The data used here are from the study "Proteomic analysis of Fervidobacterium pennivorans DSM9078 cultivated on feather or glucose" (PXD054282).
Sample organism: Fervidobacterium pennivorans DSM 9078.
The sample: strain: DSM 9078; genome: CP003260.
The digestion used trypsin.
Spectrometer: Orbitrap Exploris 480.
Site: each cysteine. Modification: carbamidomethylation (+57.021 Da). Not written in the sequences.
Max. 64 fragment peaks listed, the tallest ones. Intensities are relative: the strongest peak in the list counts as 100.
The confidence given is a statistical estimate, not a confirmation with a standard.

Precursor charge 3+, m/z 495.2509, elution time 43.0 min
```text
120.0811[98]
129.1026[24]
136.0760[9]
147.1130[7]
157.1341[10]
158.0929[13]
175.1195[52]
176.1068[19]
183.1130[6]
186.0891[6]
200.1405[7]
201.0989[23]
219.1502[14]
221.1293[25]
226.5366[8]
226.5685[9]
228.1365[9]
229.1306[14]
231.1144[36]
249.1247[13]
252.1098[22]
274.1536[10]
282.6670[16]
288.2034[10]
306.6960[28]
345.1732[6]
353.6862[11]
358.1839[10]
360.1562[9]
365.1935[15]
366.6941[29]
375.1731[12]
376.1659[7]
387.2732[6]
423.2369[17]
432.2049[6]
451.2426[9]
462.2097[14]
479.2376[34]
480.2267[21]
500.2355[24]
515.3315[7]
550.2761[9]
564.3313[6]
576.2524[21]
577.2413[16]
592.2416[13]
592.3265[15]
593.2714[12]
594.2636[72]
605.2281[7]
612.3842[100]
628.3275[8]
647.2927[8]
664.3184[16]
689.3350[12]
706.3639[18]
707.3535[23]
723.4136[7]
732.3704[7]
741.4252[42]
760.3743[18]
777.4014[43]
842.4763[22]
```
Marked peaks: 158.0929 y1-NH3, 175.1195 y1, 200.1405 a2, 228.1365 b2, 231.1144 b4-H2O++, 345.1732 b6-NH3++, 353.6862 b6++, 365.1935 b3, 376.1659 y2-NH3, 451.2426 a4, 462.2097 b4-NH3, 479.2376 b4, 480.2267 y3, 564.3313 a5, 576.2524 y4-H2O, 577.2413 y4-NH3, 592.3265 b5, 594.2636 y4, 689.3350 b6-NH3, 706.3639 b6, 707.3535 y5, 760.3743 b7-NH3, 777.4014 b7
Putative IDs:
1) INHNINALNSW(+31.99)R 0.90
Formula: C63H98N22O20; Theoretical neutral mass: 1482.7328 Da; Precursor mass error: -1.3 ppm; Intensity explained: 39%; Backbone bonds with an ion: 9 of 11; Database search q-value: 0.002; Protein's organism: Fervidobacterium pennivorans; Neutral mass: 1482.731 Da